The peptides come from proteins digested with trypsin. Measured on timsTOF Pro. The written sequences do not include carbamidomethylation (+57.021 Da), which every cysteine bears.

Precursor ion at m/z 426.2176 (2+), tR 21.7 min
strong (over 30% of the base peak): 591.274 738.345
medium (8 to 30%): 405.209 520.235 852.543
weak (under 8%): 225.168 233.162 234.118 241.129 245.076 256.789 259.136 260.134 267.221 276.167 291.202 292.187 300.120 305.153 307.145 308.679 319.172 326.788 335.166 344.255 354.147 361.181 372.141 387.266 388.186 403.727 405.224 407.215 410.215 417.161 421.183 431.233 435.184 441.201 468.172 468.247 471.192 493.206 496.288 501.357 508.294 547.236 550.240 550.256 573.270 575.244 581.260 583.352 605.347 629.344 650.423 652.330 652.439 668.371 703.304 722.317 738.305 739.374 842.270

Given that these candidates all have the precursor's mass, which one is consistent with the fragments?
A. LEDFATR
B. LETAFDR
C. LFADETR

C, peptide LFADETR. Counting the matched b and y ions gives 3 for A, 2 for B and 5 for C.

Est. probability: 99%
Ion assignments: 233.162 (a2), 245.076 (internal DE), 276.167 (y2), 388.186 (y3-NH3), 405.209 (y3), 417.161 (internal ADET), 520.235 (y4), 591.274 (y5), 738.345 (y6)